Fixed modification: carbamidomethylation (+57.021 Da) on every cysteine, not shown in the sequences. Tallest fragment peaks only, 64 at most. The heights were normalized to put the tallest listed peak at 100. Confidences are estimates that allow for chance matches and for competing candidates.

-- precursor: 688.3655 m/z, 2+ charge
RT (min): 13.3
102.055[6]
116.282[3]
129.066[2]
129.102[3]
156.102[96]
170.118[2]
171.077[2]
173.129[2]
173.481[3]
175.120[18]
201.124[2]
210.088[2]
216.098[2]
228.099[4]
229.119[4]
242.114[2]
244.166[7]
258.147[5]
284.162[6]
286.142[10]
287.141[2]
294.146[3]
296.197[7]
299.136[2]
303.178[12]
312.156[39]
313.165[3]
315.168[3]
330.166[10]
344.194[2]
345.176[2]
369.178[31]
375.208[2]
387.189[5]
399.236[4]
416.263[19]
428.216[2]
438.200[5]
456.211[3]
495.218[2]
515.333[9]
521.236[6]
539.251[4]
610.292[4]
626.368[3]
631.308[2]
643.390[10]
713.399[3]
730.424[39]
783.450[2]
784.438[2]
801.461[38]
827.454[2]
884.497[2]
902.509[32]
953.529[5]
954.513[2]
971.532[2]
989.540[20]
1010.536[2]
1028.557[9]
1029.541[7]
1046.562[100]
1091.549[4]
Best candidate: EK[+72.0211]GSTASQVLQR
Assignment confidence: 0.90
Could also be: none in contention
Calculated monoisotopic mass: 1374.7103 Da | Bonds covered: 10 of 11 | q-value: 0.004 | Taxon: Mus musculus | Order taken from the database: E1-K2
Assignments:
102.055[6] "a1"
116.282[3] "n/a"
129.066[2] "n/a"
129.102[3] "n/a"
156.102[96] "n/a"
170.118[2] "n/a"
171.077[2] "n/a"
173.129[2] "n/a"
173.481[3] "n/a"
175.120[18] "y1"
201.124[2] "n/a"
210.088[2] "n/a"
216.098[2] "int SQ"
228.099[4] "n/a"
229.119[4] "n/a"
242.114[2] "n/a"
244.166[7] "n/a"
258.147[5] "int K[+72.0211]G"
284.162[6] "n/a"
286.142[10] "n/a"
287.141[2] "n/a"
294.146[3] "n/a"
296.197[7] "n/a"
299.136[2] "n/a"
303.178[12] "y2"
312.156[39] "b2-18"
313.165[3] "n/a"
315.168[3] "int SQV"
330.166[10] "b2"
344.194[2] "n/a"
345.176[2] "int K[+72.0211]GS"
369.178[31] "b3-18"
375.208[2] "n/a"
387.189[5] "b3"
399.236[4] "y3-17"
416.263[19] "y3"
428.216[2] "n/a"
438.200[5] "n/a"
456.211[3] "b4-18"
495.218[2] "n/a"
515.333[9] "y4"
521.236[6] "n/a"
539.251[4] "n/a"
610.292[4] "n/a"
626.368[3] "y5-17"
631.308[2] "n/a"
643.390[10] "y5"
713.399[3] "y6-17"
730.424[39] "y6"
783.450[2] "y7-18"
784.438[2] "y7-17"
801.461[38] "y7"
827.454[2] "n/a"
884.497[2] "y8-18"
902.509[32] "y8"
953.529[5] "n/a"
954.513[2] "n/a"
971.532[2] "y9-18"
989.540[20] "y9"
1010.536[2] "n/a"
1028.557[9] "y10-18"
1029.541[7] "y10-17"
1046.562[100] "y10"
1091.549[4] "n/a"

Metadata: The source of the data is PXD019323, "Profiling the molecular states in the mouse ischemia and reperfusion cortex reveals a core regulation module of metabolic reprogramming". Sample from Mus musculus. The proteins were cleaved with trypsin. MS instrument: Q Exactive Plus | fragmentation: HCD.